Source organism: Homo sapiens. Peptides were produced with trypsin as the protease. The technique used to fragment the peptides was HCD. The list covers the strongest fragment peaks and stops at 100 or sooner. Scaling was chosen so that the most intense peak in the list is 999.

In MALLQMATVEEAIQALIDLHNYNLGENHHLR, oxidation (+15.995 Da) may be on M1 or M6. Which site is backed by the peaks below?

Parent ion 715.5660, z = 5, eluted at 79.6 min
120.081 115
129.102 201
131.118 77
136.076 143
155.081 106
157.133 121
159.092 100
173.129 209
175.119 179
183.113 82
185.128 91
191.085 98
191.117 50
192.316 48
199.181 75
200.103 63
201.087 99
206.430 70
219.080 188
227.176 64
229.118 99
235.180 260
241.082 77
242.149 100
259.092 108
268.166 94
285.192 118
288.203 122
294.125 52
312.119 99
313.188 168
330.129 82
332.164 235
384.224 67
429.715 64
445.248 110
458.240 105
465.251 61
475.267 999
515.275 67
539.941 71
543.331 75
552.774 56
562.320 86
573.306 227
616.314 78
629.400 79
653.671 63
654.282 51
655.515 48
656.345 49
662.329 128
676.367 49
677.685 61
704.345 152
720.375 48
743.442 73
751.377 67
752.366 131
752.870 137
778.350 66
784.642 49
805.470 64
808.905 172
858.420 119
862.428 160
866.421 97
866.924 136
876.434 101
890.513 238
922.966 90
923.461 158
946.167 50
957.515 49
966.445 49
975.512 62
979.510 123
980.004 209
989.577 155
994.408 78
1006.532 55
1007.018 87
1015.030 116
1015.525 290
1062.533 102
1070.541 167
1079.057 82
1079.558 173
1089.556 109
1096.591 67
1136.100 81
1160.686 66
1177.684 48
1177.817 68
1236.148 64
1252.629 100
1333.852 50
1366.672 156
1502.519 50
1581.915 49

The assignment to M1 agrees with b2 at 219.080, b3 at 332.164 and b5 at 573.306, while the assignment to M6 does not. M1 bears the modification, and the peptide is M[Oxidation]ALLQMATVEEAIQALIDLHNYNLGENHHLR.

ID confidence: 0.99
Assigned peaks:
175.119  y1
288.203  y2
562.320  y4
676.367  y5
862.428  y7
1089.556  y9
1252.629  y10
1366.672  y11
752.366  y12^2
808.905  y13^2
866.421  y14^2
922.966  y15^2
979.510  y16^2
1015.030  y17^2
1079.057  y18^2
219.080  b2
332.164  b3
445.248  b4
573.306  b5
704.345  b6
876.434  b8
975.512  b9
957.515  y8-H2O
1070.541  y18-NH3^2
155.081  b2-CH4SO
268.166  b3-CH4SO
858.420  b8-H2O
191.085  a2
312.119  int(EEA-H2O)
313.188  int(AIQ)
330.129  int(EEA)
384.224  int(AIQA)
136.076  Y immonium
752.870  y12^2+i
866.924  y14^2+i
923.461  y15^2+i
980.004  y16^2+i
1079.558  y18^2+i